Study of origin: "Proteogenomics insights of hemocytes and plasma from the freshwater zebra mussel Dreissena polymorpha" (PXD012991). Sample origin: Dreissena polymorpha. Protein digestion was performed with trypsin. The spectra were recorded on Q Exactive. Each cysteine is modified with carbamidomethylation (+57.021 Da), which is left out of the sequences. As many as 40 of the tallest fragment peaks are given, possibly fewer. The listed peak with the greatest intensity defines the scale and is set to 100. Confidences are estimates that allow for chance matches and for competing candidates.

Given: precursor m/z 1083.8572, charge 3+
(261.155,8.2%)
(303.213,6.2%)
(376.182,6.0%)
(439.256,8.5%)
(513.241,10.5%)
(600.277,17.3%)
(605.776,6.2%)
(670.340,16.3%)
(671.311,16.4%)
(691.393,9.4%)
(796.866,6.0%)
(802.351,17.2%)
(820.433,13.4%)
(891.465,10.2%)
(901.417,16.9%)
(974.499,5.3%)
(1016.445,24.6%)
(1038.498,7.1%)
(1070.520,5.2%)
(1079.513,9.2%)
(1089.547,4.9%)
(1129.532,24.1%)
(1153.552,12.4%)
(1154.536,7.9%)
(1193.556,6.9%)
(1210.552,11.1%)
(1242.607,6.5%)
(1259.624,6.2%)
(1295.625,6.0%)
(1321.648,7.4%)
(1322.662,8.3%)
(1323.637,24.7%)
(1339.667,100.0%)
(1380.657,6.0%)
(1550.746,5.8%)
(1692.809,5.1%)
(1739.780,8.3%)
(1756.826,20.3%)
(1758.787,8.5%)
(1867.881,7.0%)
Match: none found
Neutral mass: 3248.550 Da